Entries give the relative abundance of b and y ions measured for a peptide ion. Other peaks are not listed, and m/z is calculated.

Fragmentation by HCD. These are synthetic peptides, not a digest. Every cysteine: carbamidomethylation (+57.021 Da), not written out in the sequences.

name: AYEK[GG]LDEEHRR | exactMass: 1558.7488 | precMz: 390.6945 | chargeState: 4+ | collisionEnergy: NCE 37
# m/z	相対強度	帰属
175.119	73.0	y1
234.643	46.0	y3^2+
235.108	13.0	b2
299.164	21.0	y4^2+
363.686	75.0	y5^2+
421.199	66.0	y6^2+
468.279	6.0	y3
477.741	100.0	y7^2+
598.810	8.0	y8^2+
726.364	4.0	y5
954.475	4.0	y7

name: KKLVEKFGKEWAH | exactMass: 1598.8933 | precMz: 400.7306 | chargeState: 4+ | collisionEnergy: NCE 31
# m/z	相対強度	帰属
129.102	99.0	b2^2+
156.077	100.0	y1
227.114	17.0	y2
257.197	3.0	b2
334.843	2.0	y8^3+
335.669	3.0	y5^2+
364.180	8.0	y6^2+
370.281	2.0	b3
413.193	11.0	y3
437.714	19.0	y7^2+
448.575	1.0	y11^3+
465.792	2.0	b8^2+
491.273	11.0	y12^3+
501.761	8.0	y8^2+
542.236	8.0	y4
566.283	6.0	y9^2+
598.392	3.0	b5
615.817	8.0	y10^2+
670.331	2.0	y5
672.359	4.0	y11^2+
727.352	8.0	y6
874.421	5.0	y7

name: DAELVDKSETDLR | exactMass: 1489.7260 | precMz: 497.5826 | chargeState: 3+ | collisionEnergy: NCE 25
# m/z	相対強度	帰属
175.119	4.0	y1
187.071	50.0	b2
288.203	48.0	y2
316.114	36.0	b3
403.230	5.0	y3
424.727	11.0	y7^2+
429.198	10.0	b4
482.241	38.0	y8^2+
504.278	14.0	y4
528.266	1.0	b5
531.775	74.0	y9^2+
588.317	100.0	y10^2+
633.320	6.0	y5
652.838	95.0	y11^2+
688.357	4.0	y12^2+
720.352	16.0	y6
848.447	4.0	y7
963.474	7.0	y8

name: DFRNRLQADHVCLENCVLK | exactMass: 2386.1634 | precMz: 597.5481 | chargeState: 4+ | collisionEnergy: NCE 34
# m/z	相対強度	帰属
147.113	33.0	y1
260.197	17.0	y2
359.265	3.0	y3
418.543	15.0	b10^3+
419.204	5.0	b3
451.565	5.0	b11^3+
501.267	19.0	b8^2+
504.909	27.0	b12^3+
518.252	3.0	y8^2+
519.296	5.0	y4
542.604	7.0	b13^3+
558.781	100.0	b9^2+
567.786	2.0	y9^2+
585.618	27.0	b14^3+
623.632	24.0	b15^3+
627.310	98.0	b10^2+
633.339	13.0	y5
676.845	26.0	b11^2+
676.976	9.0	b16^3+
756.860	9.0	b12^2+
762.381	18.0	y6
813.402	7.0	b13^2+
875.466	20.0	y7
877.923	8.0	b14^2+
934.945	9.0	b15^2+
1035.496	18.0	y8
1116.554	2.0	b9

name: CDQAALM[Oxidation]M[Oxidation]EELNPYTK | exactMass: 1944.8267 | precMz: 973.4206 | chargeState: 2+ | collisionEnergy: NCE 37
# m/z	相対強度	帰属
147.113	7.0	y1
248.160	36.0	y2
276.065	40.0	b2
404.123	69.0	b3
411.224	13.0	y3
475.161	24.0	b4
508.277	100.0	y4
546.198	11.0	b5
622.320	25.0	y5
659.282	2.0	b6
735.404	10.0	y6
806.317	2.0	b7
864.446	9.0	y7
993.489	6.0	y8
1140.524	3.0	y9
1287.560	1.0	y10

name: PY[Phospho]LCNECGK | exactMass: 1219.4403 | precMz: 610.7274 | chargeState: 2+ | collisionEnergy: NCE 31
# m/z	相対強度	帰属
147.113	20.0	y1
204.134	45.0	y2
341.090	100.0	b2
364.165	57.0	y3
454.174	36.0	b3
493.208	13.0	y4
607.250	21.0	y5
614.204	29.0	b4
728.247	23.0	b5
767.281	40.0	y6
857.290	26.0	b6
880.365	70.0	y7
1017.321	6.0	b7
1074.342	3.0	b8
1123.395	41.0	y8

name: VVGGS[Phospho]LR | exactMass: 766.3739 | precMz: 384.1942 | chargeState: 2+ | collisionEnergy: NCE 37
# m/z	相対強度	帰属
175.119	100.0	y1
199.144	15.0	b2
288.203	42.0	y2
569.244	10.0	y5

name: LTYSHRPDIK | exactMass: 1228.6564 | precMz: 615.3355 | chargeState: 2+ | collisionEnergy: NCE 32
# m/z	相対強度	帰属
147.113	46.0	y1
215.139	32.0	b2
260.197	100.0	y2
375.224	2.0	y3
378.202	1.0	b3
383.222	6.0	y6^2+
426.738	14.0	y7^2+
465.234	2.0	b4
472.277	19.0	y4
485.741	35.0	b8^2+
508.270	40.0	y8^2+
542.283	6.0	b9^2+
558.793	46.0	y9^2+
602.293	2.0	b5
628.378	21.0	y5
758.394	15.0	b6
765.437	30.0	y6
852.469	56.0	y7
970.474	68.0	b8
1015.532	51.0	y8
1083.558	6.0	b9
1116.580	13.0	y9

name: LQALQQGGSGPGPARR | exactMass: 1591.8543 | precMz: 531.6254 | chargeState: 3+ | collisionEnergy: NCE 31
# m/z	相対強度	帰属
175.119	3.0	y1
242.150	17.0	b2
313.187	8.0	b3
427.733	1.0	y9^2+
456.244	8.0	y10^2+
520.273	13.0	y11^2+
584.302	18.0	y12^2+
640.845	22.0	y13^2+
676.363	100.0	y14^2+
740.392	12.0	y15^2+